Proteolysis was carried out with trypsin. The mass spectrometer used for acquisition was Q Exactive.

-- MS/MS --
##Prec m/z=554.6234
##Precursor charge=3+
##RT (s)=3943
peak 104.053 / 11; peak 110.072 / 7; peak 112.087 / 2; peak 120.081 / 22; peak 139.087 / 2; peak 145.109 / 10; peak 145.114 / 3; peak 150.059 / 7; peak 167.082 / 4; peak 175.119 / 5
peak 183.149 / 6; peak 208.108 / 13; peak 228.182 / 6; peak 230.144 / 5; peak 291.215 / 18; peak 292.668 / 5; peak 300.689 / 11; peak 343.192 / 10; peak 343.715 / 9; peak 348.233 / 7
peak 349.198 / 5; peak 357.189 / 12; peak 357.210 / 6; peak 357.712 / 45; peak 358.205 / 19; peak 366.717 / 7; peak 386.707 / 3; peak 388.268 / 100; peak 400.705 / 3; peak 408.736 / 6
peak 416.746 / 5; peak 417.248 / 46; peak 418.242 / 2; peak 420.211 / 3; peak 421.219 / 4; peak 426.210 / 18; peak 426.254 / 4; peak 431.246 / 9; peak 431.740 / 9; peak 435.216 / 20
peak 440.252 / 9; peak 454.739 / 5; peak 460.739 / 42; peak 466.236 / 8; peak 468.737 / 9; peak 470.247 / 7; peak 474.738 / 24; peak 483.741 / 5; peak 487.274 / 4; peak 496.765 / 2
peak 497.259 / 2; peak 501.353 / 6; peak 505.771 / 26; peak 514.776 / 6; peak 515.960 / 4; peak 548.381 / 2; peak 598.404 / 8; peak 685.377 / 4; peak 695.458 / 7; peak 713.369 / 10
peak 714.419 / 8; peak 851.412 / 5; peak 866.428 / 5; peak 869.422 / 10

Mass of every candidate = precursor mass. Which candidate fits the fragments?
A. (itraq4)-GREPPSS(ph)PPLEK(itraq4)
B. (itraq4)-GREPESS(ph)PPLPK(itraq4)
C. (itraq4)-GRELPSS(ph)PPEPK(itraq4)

The answer is (itraq4)-GREPESS(ph)PPLPK(itraq4), option B. Counting the matched b and y ions gives 3 for A, 11 for B and 3 for C.

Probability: 0.95
Peak annotations: y1 291.215, y2 388.268, y3 501.353, y4 598.404, y5 695.458, y5++ 348.233, b3 487.274, b4++ 292.668, b5 713.369, b5++ 357.189, b6++ 400.705, b3-NH3 470.247, b7-H3PO4 869.422, b7-H3PO4++ 435.216, b8-H3PO4++ 483.741, a5 685.377, imm. R-NH3 112.087, cleaved tag 145.109